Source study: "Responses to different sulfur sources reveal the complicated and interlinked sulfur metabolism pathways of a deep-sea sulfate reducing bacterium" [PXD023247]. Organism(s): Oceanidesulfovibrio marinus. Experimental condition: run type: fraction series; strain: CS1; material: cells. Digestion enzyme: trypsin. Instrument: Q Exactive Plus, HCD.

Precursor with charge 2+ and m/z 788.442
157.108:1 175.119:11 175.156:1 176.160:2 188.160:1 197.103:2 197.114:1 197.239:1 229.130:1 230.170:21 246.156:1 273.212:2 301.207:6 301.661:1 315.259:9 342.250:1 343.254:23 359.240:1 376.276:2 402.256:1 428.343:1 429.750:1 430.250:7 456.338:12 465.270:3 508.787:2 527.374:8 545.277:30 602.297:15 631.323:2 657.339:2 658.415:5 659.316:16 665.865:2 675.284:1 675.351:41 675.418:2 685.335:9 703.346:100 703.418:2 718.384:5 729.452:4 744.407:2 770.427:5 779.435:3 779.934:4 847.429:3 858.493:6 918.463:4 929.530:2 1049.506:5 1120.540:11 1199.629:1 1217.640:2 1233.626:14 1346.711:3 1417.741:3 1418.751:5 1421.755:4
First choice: [TMT6plex]-IIAMAEASSNLAR (99%)
Chemical formula: C64[13C]4H119N18[15N]O21S; Monoisotopic mass: 1574.8653 Da; Intensity explained: 36%; Bonds covered: 10 of 12; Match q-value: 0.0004; Organism: Oceanidesulfovibrio marinus; Observed mass: 1574.869 Da; Order taken from the database: S8-N10
Peak assignments: 343.254 b1; 230.170 cleaved tag; 1233.626 y12; 456.338 b2; 175.119 y1; 1120.540 y11; 315.259 a1; 527.374 b3; 858.493 b6; 1049.506 y10; 718.384 y7; 658.415 b4; 779.934 precursor-18(2+) M+1; 729.452 b5; 918.463 y9; 847.429 y8; 779.435 precursor-18(2+); 929.530 b7; 1217.640 b10; 229.130 y2-17; 428.343 a2; 246.156 y2; 359.240 y3; 157.108 y1-18; 1199.629 b10-18